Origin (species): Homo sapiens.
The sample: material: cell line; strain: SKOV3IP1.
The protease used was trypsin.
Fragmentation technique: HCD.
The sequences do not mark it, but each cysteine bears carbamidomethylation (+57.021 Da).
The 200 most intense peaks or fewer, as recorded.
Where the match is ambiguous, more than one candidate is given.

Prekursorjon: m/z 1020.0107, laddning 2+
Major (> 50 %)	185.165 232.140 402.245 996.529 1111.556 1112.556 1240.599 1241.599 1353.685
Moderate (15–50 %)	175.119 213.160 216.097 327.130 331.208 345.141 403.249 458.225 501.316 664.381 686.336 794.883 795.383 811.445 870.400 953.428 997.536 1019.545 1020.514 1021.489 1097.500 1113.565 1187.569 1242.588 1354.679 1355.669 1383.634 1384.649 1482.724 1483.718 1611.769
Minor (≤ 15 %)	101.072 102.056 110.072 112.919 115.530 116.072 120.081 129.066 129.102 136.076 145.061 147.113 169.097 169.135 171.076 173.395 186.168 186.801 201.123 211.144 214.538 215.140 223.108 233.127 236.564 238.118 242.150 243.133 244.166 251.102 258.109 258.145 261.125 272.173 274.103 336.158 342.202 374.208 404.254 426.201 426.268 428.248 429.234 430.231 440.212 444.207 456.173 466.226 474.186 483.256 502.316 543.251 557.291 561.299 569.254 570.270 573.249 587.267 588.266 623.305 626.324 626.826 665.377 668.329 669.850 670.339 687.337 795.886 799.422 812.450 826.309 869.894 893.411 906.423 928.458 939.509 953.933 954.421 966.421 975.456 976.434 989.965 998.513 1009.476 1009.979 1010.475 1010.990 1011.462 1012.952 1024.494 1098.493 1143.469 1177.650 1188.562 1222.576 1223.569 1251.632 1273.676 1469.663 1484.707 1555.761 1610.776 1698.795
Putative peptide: LVESGAELEN(+0.98)GQFYVAVGR (prob. 0.99)
Formula: C90H139N23O31
Calculated mass: 2038.0007 Da
Precursor error: +3.0 ppm
Matched intensity: 59%
Protein: Doublecortin domain-containing protein 2 (DCDC2, Q9UHG0)
Organism: Homo sapiens
Order not shown by the fragments: L1-V2, G5-A6
Interpreted peaks: 101.072 immonium Q, 102.056 immonium E, 120.081 immonium F, 129.066 GA internal, 136.076 immonium Y, 145.061 SG internal, 175.119 y1, 185.165 a2, 186.168 a2 M+1, 213.160 b2, 215.140 EL-CO internal, 216.097 SGA internal, 232.140 y2, 243.133 EL internal, 258.109 GAE internal, 274.103 ESG internal, 331.208 y3, 342.202 b3, 345.141 ESGA internal, 402.245 y4, 403.249 y4 M+1, 404.254 y4 M+2, 429.234 b4, 501.316 y5, 502.316 y5 M+1, 557.291 b6, 664.381 y6, 668.329 b7-H2O, 686.336 b7, 687.337 b7 M+1, 799.422 b8, 811.445 y7, 812.450 y7 M+1, 928.458 b9, 939.509 y8, 996.529 y9, 997.536 y9 M+1, 1111.556 y10, 1112.556 y10 M+1, 1113.565 y10 M+2, 1222.576 y11-H2O, 1223.569 y11-H2O M+1, 1240.599 y11, 1241.599 y11 M+1, 1353.685 y12, 1354.679 y12 M+1, 1482.724 y13, 1483.718 y13 M+1, 1610.776 y15